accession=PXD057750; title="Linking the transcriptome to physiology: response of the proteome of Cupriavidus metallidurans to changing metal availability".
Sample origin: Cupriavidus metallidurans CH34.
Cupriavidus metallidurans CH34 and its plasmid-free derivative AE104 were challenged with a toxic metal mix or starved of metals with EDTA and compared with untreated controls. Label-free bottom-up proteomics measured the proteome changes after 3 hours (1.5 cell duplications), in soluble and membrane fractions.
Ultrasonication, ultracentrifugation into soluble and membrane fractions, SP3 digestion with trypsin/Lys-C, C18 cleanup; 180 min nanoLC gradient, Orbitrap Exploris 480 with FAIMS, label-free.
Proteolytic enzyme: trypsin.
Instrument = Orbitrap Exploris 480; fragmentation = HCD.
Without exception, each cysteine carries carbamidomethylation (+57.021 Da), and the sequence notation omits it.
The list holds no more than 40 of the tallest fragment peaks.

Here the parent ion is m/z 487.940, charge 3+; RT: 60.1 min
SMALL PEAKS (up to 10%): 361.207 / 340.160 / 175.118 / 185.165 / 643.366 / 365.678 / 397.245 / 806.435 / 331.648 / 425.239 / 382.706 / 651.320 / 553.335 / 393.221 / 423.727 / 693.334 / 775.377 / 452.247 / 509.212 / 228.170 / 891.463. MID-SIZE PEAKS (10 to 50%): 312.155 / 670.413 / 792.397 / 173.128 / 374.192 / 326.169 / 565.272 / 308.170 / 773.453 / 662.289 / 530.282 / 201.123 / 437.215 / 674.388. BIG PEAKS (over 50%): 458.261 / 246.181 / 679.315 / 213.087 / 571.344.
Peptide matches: {"VAHEQNLVLPDVK": "99%"}
Intensity explained: 76%
Backbone bonds with an ion: 9 of 12
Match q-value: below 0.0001
Labelled peaks: 213.087 int. PD | 228.170 y2-H2O | 246.181 y2 | 308.170 b3 | 312.155 int. PDV | 326.169 int. LPD | 331.648 b6-NH3++ | 340.160 b6++ | 361.207 y3 | 425.239 int. VLPD | 437.215 b4 | 458.261 y4 | 509.212 int. HEQN | 553.335 y5-H2O | 565.272 b5 | 571.344 y5 | 651.320 a6 | 662.289 b6-NH3 | 670.413 y6 | 679.315 b6 | 775.377 b7-NH3 | 792.397 b7 | 891.463 b8